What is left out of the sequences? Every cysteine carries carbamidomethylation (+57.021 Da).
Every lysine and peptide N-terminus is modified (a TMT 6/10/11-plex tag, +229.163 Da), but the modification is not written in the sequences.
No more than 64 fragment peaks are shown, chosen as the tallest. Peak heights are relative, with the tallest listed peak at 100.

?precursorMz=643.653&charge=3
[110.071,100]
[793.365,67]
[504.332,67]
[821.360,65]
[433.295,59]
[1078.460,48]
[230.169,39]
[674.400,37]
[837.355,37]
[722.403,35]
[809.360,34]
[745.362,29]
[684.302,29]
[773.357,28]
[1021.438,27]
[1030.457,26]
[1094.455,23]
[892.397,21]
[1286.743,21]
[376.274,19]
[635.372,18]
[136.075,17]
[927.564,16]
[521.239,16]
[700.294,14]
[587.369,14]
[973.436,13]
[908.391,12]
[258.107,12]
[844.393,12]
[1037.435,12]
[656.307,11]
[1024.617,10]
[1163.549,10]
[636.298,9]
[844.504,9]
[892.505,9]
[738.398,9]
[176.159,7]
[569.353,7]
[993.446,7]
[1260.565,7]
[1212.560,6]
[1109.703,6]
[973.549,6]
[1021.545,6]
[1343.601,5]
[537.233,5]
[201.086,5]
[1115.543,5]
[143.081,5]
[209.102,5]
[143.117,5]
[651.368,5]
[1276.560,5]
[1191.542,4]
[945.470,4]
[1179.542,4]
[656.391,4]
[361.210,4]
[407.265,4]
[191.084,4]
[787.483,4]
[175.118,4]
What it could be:
* MCYHAEGISM[+15.9949]AGK (prob. 55%)
* M[+15.9949]CYHAEGISMAGK (prob. 40%)
The site of the modification is ambiguous.
From protein: Cysteine and glycine-rich protein (muscle Lim 1.2, I2G9D7)
Peak annotations, taking the likeliest candidate: imm(H) = 110.071; a4+ = 793.365; y3+ = 504.332; b4+ = 821.360; y2+ = 433.295; b7+ = 1078.460; whole tag = 230.169; y5-CH4SO+ = 674.400; b3+ = 684.302; b6+ = 1021.438; b5+ = 892.397; y1+ = 376.274; imm(Y) = 136.075; b2+ = 521.239; y4-CH4SO+ = 587.369; int AEG = 258.107; a3+ = 656.307; a8+ = 1163.549; y7-CH4SO+ = 844.504; y5+ = 738.398; a6+ = 993.446; b9-H2O+ = 1260.565; y8-CH4SO+ = 973.549; int AE = 201.086; int HA = 209.102; y4+ = 651.368; b8+ = 1191.542; b1+ = 361.210; y6-CH4SO+ = 787.483

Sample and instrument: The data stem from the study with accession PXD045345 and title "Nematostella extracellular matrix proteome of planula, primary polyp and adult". Material from Nematostella vectensis was analysed. Experimental condition: material: decellularized mesoglea (extracellular matrix). Digest: trypsin. Instrument: Q Exactive.